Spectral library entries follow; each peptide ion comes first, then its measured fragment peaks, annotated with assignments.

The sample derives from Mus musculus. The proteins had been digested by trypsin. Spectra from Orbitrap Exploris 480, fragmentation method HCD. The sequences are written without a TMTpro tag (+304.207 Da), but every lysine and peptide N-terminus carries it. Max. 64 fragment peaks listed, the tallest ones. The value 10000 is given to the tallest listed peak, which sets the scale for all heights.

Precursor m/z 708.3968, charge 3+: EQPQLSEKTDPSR
175.12;1421 (y1)
226.12;181 (QP internal)
232.18;300
233.18;526
305.21;149 (whole tag)
311.18;238
341.19;525 (y3-18)
342.18;519 (y3-17)
359.21;10000 (y3)
434.26;1093 (b1)
552.86;154
562.32;1371 (b2)
575.28;204 (y5)
649.39;180 (SEK internal)
654.84;148
688.35;229
699.90;155
781.43;504 (y11^2)
787.43;508 (b4)
836.96;148 (y12-17^2)
845.46;212 (y12^2)
845.96;315 (y12^2 iso1)
846.45;173
865.47;351
874.49;171
882.99;1215 (b10^2)
888.64;153
900.52;329 (b5)
909.99;163
962.33;160
967.63;148
972.51;197
973.01;289
978.55;161
981.02;834
981.52;1556
982.02;3374
1116.59;269 (b7)
1136.63;170 (y7)
1203.66;701
1223.67;327 (y8)
1336.74;249 (y9)
1377.78;201
1400.73;186
1401.72;383
1444.69;219
1511.76;157
1561.87;776 (y11)
1586.81;199
1602.85;390
1603.84;875
1604.84;1292
1610.02;149
1730.87;147
1769.85;182
1784.88;282
1785.88;384
1798.90;277
1799.91;361
1800.90;660
1802.90;988
1807.92;188
1831.89;233
1968.89;170
Certainty: high

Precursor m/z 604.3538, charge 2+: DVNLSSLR
120.08;480
136.08;373
156.11;185
158.09;756 (y1-17)
173.13;543
175.12;3574 (y1)
201.12;410
213.09;218
214.12;288
228.14;313
230.11;197
230.17;323
232.18;304
233.18;394
233.19;184
270.15;252
271.18;485 (y2-17)
288.20;367 (y2)
305.22;579 (whole tag)
317.18;167
358.21;315 (y3-17)
375.24;272 (y3)
388.29;297
399.72;199
408.24;164
420.24;1265 (b1)
445.24;270 (y4-17)
451.32;398
461.31;338
462.27;327 (y4)
519.31;731 (b2)
520.34;167
575.35;388 (y5)
595.35;337 (precursor-18^2)
633.36;2280 (b3)
672.37;527 (y6-17)
689.40;395 (y6)
718.45;247 (a4)
746.44;669 (b4)
770.46;227 (y7-18)
788.47;6309 (y7)
815.46;289 (b5-18)
833.47;701 (b5)
884.49;159
886.47;269
892.51;181 (a6)
902.50;724 (b6-18)
920.51;625 (b6)
957.51;171
975.53;457
978.54;241
987.53;168
1017.56;169
1028.55;647
1029.54;1736
1035.56;249
1045.57;2357
1046.57;7485
1047.57;10000
1052.58;1390
1074.56;281
1075.56;497
1076.57;635
1077.57;656
Certainty: high

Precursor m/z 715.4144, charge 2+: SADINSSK
141.18;848
146.96;738
171.41;745
178.17;781
182.93;688
188.43;764
203.75;806
210.23;801
230.17;3128
232.18;2624
242.19;692
256.12;907
301.38;841
305.22;3335 (whole tag)
364.25;799 (a1)
388.29;1123
392.25;1808 (b1)
396.24;821
426.33;896
451.32;3751 (y1)
463.29;1764 (b2)
466.22;773
476.09;706
478.30;759
515.29;821
519.35;2474
524.21;916
538.36;2633 (y2)
578.31;10000 (b3)
603.48;734
625.39;2892 (y3)
641.98;757
691.40;2795 (b4)
707.42;1198
739.43;2989 (y4)
805.44;2033 (b5)
852.51;3586 (y5)
892.47;2020 (b6)
902.28;893
961.49;1218 (b7-18)
967.54;1936 (y6)
979.51;1726 (b7)
997.52;1116
1036.51;1164
1143.94;935
1197.65;1155
1198.65;1665
1200.66;1842
1250.68;1113
1251.67;1491
1252.67;2053
1256.67;1247
1257.69;1374
1267.69;1485
1268.69;5547
1269.69;9682
1272.69;3500
1273.70;5089
1274.70;5583
1288.33;924
1365.72;841
Certainty: high